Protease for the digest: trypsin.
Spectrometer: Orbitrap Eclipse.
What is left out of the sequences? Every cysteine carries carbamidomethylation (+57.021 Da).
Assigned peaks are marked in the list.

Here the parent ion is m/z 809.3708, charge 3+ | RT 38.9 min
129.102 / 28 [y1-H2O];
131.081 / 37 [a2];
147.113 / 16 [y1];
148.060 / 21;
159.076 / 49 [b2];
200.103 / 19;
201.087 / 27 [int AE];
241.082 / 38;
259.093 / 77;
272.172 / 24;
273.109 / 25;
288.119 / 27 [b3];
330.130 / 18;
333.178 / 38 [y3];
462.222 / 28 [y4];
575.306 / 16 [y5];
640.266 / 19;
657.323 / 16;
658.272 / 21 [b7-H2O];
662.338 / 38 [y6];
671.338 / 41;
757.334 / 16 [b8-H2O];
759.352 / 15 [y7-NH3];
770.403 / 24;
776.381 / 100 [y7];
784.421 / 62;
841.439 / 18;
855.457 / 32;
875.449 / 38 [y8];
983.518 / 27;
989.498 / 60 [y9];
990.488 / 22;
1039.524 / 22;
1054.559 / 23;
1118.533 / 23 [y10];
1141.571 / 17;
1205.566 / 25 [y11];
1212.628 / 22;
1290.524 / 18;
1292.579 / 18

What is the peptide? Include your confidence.
SAEGETTVQSGSSSENVNSLEGEK
Confidence: 0.90